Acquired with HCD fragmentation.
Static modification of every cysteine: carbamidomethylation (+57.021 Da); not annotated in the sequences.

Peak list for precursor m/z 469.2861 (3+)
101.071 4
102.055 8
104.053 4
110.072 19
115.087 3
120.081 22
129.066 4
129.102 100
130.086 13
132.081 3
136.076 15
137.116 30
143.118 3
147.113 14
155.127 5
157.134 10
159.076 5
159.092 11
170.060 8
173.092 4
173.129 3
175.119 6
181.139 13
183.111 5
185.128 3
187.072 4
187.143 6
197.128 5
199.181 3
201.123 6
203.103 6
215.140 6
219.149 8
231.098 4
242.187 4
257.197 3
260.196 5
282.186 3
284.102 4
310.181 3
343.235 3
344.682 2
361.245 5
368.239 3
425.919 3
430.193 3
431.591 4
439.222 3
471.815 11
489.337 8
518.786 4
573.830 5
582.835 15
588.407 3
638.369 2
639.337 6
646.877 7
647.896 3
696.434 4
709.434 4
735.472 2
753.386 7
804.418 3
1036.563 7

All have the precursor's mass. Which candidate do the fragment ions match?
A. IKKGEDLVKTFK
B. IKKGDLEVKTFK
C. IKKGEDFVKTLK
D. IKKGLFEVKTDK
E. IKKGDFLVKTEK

Selected: C, IKKGEDFVKTLK. b and y ion matches: 8 for A, 6 for B, 13 for C, 6 for D and 6 for E.

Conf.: 99%
Matched peaks: 147.113 [y1 +K], 260.196 [y2 +L], 361.245 [y3 +T], 489.337 [y4 +K], 588.407 [y5 +V], 735.472 [y6 +F], 368.239 [y6(2+)], 1036.563 [y9 +GED], 518.786 [y9(2+)], 582.835 [y10(2+) +K], 646.877 [y11(2+) +K], 431.591 [y11(3+)], 242.187 [b2 +IK], 573.830 [b10(2+)], 129.102 [y1-H2O], 130.086 [y1-NH3], 343.235 [y3-H2O], 638.369 [y11-NH3(2+)], 430.193 [internal KGED], 102.055 [immonium E], 120.081 [immonium F]